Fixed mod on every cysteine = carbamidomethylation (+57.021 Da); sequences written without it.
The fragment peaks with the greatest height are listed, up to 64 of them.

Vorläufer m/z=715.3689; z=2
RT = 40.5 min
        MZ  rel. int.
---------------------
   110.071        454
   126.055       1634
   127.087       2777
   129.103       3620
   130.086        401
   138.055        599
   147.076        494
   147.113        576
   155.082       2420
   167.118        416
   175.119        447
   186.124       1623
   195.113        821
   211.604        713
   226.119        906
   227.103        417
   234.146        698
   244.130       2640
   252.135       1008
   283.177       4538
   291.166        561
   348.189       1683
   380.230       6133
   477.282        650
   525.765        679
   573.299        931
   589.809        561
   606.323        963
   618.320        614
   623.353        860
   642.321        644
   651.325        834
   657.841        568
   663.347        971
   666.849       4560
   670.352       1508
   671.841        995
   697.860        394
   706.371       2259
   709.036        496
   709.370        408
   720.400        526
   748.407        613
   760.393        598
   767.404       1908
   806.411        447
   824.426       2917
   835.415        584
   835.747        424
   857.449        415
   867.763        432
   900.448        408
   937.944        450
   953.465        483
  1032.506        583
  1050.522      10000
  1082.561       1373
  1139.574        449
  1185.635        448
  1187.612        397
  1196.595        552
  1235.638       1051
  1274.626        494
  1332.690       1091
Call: PPGKPQ(deam)GPPPQGGSK
Match confidence: high, 90%
PTMs: deamidation on Q6
Formula: C63H100N18O20
Calculated monoisotopic mass: 1428.7361 Da
Precursor mass error: -9.0 ppm
Cleavages seen: 13 of 14
Measured neutral mass: 1428.723 Da
Order not fixed by the main ion series: P10-Q11
Fragment annotation: 147.11 y1, 234.15 y2, 291.17 y3, 348.19 y4, 573.30 y6, 670.35 y7, 767.40 y8, 824.43 y9, 953.47 y10, 1050.52 y11, 525.77 y11²⁺, 589.81 y12²⁺, 1235.64 y13, 618.32 y13²⁺, 1332.69 y14, 666.85 y14²⁺, 195.11 b2, 252.14 b3, 380.23 b4, 477.28 b5, 606.32 b6, 663.35 b7, 760.39 b8, 857.45 b9, 1082.56 b11, 1139.57 b12, 1196.60 b13, 642.32 b14²⁺, 129.10 y1-H2O, 130.09 y1-NH3, 806.41 y9-H2O, 1032.51 y11-H2O, 657.84 y14-H2O²⁺, 167.12 a2, 706.37 precursor-H2O²⁺, 127.09 int(PG-CO), 155.08 int(PG), 186.12 int(GK), 226.12 int(PQ), 227.10 int(PQ(deam)), 283.18 int(PGK)

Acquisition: Sample organism: Homo sapiens. Sample details: material: stimulated saliva; extract: LysC and trypsin digest; method: nano-LC C18 reversed phase, Q Exactive HF, top12 DDA HCD. The method of fragmentation was HCD.